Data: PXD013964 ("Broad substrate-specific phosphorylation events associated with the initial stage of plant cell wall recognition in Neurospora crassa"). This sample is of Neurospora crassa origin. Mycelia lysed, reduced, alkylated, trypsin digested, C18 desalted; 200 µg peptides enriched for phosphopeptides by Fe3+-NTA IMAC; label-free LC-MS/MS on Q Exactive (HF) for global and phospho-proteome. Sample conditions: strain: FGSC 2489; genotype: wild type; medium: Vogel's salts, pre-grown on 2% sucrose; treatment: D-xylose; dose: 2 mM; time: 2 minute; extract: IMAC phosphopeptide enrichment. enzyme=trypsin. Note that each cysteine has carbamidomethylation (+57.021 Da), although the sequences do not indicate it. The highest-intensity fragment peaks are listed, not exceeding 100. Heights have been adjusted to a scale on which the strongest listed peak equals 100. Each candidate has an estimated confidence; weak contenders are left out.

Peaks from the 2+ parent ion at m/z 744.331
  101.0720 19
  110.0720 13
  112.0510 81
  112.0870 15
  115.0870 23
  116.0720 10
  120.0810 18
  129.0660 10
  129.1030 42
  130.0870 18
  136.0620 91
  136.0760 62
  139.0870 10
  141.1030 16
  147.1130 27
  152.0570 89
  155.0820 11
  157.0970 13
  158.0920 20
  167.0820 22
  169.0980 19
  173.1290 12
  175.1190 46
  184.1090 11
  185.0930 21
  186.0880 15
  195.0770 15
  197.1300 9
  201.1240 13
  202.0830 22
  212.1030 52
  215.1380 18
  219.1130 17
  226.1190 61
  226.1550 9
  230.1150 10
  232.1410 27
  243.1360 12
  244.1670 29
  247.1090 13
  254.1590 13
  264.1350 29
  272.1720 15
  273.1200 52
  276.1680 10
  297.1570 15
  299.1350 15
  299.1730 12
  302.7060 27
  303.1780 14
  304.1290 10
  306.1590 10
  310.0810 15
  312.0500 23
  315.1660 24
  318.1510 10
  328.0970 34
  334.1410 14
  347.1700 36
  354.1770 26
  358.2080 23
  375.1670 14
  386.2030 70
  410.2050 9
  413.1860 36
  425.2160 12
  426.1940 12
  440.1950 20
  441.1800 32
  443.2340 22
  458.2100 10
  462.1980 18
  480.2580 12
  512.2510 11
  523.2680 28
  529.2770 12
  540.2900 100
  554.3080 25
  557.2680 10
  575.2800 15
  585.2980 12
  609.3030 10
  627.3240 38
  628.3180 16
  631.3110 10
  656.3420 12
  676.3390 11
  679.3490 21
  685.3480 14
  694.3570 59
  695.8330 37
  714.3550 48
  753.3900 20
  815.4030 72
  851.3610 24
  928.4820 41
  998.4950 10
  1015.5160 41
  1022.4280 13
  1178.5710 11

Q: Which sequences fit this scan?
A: AGT[Phospho]YSLTSSPPNGR - confident, 99%

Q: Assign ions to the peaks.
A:
- 101.0720: a2
- 112.0870: Imm-R-NH3
- 129.0660: b2
- 136.0760: Imm-Y
- 158.0920: y1-NH3
- 175.1190: y1
- 212.1030: b3-H3PO4
- 232.1410: y2
- 310.0810: b3
- 375.1670: b4-H3PO4
- 443.2340: y4
- 462.1980: b5-H3PO4
- 523.2680: y5-NH3
- 540.2900: y5
- 575.2800: b6-H3PO4
- 627.3240: y6
- 631.3110: y12-H3PO4 2+
- 676.3390: b7-H3PO4
- 714.3550: y7
- 815.4030: y8
- 928.4820: y9
- 998.4950: y10-NH3
- 1015.5160: y10
- 1178.5710: y11

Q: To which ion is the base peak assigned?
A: m/z 540.2900, ion y5, the last 5 residues (PPNGR), charge 1+.